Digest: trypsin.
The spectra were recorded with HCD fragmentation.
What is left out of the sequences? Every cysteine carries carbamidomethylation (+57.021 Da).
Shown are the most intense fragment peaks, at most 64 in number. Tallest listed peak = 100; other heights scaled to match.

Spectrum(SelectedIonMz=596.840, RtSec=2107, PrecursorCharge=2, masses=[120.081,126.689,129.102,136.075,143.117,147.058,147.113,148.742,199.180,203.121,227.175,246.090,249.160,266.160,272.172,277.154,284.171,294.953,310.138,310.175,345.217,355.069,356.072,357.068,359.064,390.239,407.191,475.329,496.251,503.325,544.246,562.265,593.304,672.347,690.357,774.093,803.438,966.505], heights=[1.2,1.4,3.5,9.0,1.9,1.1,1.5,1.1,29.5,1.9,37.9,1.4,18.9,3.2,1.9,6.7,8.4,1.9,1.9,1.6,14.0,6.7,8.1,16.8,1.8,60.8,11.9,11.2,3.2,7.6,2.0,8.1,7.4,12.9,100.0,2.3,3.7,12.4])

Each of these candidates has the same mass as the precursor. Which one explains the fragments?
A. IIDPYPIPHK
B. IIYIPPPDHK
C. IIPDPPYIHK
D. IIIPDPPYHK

Answer: B, IIYIPPPDHK. The counts of b and y ions that match are 4 for A, 10 for B, 4 for C and 4 for D.

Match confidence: confident, 99%
Annotated peaks: y1-H2O 129.102, Y immonium 136.075, y1 147.113, a2 199.180, b2 227.175, internal-IY-CO 249.160, y2-H2O 266.160, internal-IY 277.154, y2 284.171, internal-PPD 310.138, b3 390.239, internal-PPPD 407.191, a4 475.329, y4 496.251, b4 503.325, y5 593.304, y6-H2O 672.347, y6 690.357, y7 803.438, y8 966.505